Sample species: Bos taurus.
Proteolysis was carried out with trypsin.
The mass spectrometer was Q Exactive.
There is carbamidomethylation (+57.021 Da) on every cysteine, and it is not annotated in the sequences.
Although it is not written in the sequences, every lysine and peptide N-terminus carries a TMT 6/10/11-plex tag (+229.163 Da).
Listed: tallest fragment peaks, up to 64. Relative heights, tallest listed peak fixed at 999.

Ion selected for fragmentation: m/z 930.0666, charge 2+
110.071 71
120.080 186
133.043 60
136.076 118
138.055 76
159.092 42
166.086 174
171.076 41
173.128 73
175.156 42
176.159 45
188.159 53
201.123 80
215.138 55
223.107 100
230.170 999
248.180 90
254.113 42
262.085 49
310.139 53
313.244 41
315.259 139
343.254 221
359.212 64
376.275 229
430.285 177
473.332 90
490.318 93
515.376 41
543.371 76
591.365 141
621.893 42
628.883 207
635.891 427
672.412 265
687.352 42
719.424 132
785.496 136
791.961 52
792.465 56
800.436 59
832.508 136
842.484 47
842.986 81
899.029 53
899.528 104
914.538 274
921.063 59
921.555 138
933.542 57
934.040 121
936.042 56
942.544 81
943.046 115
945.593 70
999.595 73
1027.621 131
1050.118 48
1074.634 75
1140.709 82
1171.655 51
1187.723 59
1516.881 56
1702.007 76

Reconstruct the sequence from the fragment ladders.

A precursor at m/z 930.0666 with charge 2+ means a neutral mass of 1858.119 Da.

From the C-terminus, the y series, with water plus one proton (19.018) as its origin:
y1 376.275: +357.257 = K(+229.16)
y2 490.318: +114.043 = N
y3 591.365: +101.047 = T
y4 719.424: +128.059 = Q
y5 832.508: +113.084 = L/I
y6 945.593: +113.085 = L/I
y7 1074.634: +129.041 = E
y8 1187.723: +113.089 = L/I
y 1516.881: +329.158 = an unresolved gap
Delta (MH+ - last y): 342.24 = L/I with the terminal +229.16

For the b series, read from the N-terminus and start from a proton (1.007):
b1 343.254: +342.247 = L/I with the terminal +229.16
b2 430.285: +87.031 = S
b3 543.371: +113.086 = L/I
b4 672.412: +129.041 = E
b5 785.496: +113.084 = L/I
b6 914.538: +129.042 = E
b7 1027.621: +113.083 = L/I
b8 1140.709: +113.088 = L/I

Match = LSLEIEILQTNK, mass (calc.) = 1858.118 Da. The masses do not tell L from I, so that choice is not read from the ladders.

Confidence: confident
Assigned peaks: 230.170 cleaved tag, 315.259 a1, 343.254 b1, 376.275 y1, 430.285 b2, 490.318 y2, 515.376 a3, 543.371 b3, 591.365 y3, 672.412 b4, 719.424 y4, 785.496 b5, 832.508 y5, 914.538 b6, 921.063 precursor-H2O²⁺, 921.555 precursor-NH3²⁺, 945.593 y6, 1027.621 b7, 1074.634 y7, 1140.709 b8, 1187.723 y8, 1516.881 y11